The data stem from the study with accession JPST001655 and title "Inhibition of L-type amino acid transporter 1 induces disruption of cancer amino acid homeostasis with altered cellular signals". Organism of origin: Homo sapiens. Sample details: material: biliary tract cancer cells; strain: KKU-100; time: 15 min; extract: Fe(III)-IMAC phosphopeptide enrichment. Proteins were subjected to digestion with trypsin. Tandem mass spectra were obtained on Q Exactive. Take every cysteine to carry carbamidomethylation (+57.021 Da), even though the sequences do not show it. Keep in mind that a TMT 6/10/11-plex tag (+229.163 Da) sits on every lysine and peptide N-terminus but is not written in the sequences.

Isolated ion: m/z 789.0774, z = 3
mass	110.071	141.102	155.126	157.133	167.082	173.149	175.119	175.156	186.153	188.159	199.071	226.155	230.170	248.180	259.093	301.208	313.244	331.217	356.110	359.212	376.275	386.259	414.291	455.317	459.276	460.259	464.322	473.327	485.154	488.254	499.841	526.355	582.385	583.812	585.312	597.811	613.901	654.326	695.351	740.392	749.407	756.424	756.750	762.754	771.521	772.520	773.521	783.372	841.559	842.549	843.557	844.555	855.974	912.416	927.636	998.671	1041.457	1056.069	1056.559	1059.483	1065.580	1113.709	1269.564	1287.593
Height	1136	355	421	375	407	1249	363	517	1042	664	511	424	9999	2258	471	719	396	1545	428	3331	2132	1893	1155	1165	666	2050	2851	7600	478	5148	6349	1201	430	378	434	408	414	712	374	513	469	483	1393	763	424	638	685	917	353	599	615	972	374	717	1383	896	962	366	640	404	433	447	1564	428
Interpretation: EEPS(ph)EEEIDAPKPK (confident)
Modified residues: phosphorylation on S4; Calculated monoisotopic mass: 2364.2070 Da; Precursor error: +1.4 ppm; Explained intensity: 65%; Bonds covered: 9 of 13; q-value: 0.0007; Source protein: Nucleolar RNA helicase 2 (DDX21, Q9NR30); Residues: 118-131; Organism: Homo sapiens; Observed mass: 2364.210 Da
Peak identities:
376.28: y1 +K
473.33: y2 +P
927.64: y4 +PK
464.32: y4++
998.67: y5 +A
499.84: y5++
1113.71: y6 +D
613.90: y7++ +I
359.21: b1 +E
488.25: b2 +E
585.31: b3 +P
455.32: y2-H2O
654.33: b4-H3PO4
783.37: b5-H3PO4
912.42: b6-H3PO4
1041.46: b7-H3PO4
1269.56: b9-H3PO4
331.22: a1
460.26: a2
259.09: internal EE
526.36: internal APK
230.17: intact tag